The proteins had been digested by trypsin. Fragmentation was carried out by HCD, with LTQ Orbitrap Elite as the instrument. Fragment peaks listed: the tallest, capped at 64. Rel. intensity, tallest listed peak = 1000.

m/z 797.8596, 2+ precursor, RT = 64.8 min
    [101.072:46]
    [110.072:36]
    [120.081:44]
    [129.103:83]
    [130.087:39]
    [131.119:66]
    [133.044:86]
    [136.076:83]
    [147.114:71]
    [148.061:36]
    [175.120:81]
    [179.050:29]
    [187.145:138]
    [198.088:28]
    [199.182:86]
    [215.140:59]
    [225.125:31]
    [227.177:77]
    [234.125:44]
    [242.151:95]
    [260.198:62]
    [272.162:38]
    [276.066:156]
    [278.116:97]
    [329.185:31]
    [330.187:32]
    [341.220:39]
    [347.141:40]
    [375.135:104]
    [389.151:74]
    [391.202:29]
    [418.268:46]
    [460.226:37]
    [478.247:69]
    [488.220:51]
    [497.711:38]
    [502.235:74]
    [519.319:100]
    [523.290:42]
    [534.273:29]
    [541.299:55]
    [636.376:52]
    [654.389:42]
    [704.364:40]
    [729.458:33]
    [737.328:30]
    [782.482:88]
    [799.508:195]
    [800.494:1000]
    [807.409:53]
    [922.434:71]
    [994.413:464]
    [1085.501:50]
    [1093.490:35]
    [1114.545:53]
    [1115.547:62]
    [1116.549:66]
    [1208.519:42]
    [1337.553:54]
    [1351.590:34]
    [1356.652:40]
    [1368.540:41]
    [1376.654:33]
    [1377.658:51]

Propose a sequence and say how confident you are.
ILC[+57.0215]DVPC[+57.0215]SGDATMR (near certain)

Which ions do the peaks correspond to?
y9 994.413
internal C[+57.0215]DV 375.135
a2 199.182
C(cam) immonium 133.044
y1 175.120
b2 227.177
internal LC[+57.0215]D 389.151
b4 502.235
y4 478.247
internal LC[+57.0215]DV 488.220
y11 1208.519
y12 1368.540
y9++ 497.711
y10 1093.490
y7 737.328

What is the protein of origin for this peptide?
tRNA (Cytosine-5-)-methyltransferase (CAALFM_CR04300WA, A0A1D8PSR2), residues 260 to 273.

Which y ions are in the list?
y1, y4, y7, y9, y10, y11 and y12.

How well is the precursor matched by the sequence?
The m/z calculates to 797.8547, so the error is +6.1 ppm.